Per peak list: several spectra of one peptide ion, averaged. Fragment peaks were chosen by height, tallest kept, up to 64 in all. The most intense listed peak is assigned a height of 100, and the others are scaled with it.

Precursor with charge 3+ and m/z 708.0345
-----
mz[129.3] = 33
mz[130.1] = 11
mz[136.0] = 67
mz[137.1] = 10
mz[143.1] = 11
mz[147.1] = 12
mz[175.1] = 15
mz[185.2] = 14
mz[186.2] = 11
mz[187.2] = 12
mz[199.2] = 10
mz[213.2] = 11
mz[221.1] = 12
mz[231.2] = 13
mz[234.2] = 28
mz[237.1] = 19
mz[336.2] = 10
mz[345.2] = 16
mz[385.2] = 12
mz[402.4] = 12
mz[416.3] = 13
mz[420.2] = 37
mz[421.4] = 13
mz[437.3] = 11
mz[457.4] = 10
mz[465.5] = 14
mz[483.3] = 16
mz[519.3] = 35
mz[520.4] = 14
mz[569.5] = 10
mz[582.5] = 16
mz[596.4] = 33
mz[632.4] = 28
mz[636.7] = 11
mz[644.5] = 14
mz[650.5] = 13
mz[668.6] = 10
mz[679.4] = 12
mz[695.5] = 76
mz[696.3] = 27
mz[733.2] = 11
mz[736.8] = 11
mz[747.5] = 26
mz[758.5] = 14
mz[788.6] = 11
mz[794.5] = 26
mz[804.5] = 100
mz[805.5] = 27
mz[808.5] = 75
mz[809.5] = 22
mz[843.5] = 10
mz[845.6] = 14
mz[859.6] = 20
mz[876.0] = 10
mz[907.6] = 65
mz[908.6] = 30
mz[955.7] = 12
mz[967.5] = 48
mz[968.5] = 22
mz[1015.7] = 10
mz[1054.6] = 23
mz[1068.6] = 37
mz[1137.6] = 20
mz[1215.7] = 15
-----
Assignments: 147.1 (y1 +K); 234.2 (y2 +S); 420.2 (y4 +GE); 519.3 (y5 +V); 632.4 (y6 +L); 747.5 (y7 +D); 804.5 (y8 +G); 967.5 (y9 +Y); 1068.6 (y10 +T); 1215.7 (y11 +F); 955.7 (y17²⁺); 213.2 (b2 +IV); 465.5 (b4 +DH); 596.4 (b5 +M); 695.5 (b6 +V); 808.5 (b7 +L); 907.6 (b8 +V); 1054.6 (b9 +F); 345.2 (y3-H2O); 1137.6 (b10-H2O); 569.5 (b10-H2O²⁺); 679.4 (b12-H2O²⁺); 185.2 (a2); 437.3 (a4); 136.0 (imm(Y)); 421.4 (y4 13C); 520.4 (y5 13C); 696.3 (b6 13C); 805.5 (y8 13C); 809.5 (b7 13C); 908.6 (b8 13C); 968.5 (y9 13C)
Call: IVDHMVLVFTYGDLVGESK
Match confidence: near certain, 99%
Chemical formula: C97H152N22O29S; Calculated monoisotopic mass: 2121.0816 Da; Bonds covered: 15 of 18; Order not fixed by the main ion series: I1-V2, D3-H4, G16-E17

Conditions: This one is from Zea mays. Fragmented using HCD. Low-resolution MS/MS; allow 0.5 m/z on fragment masses.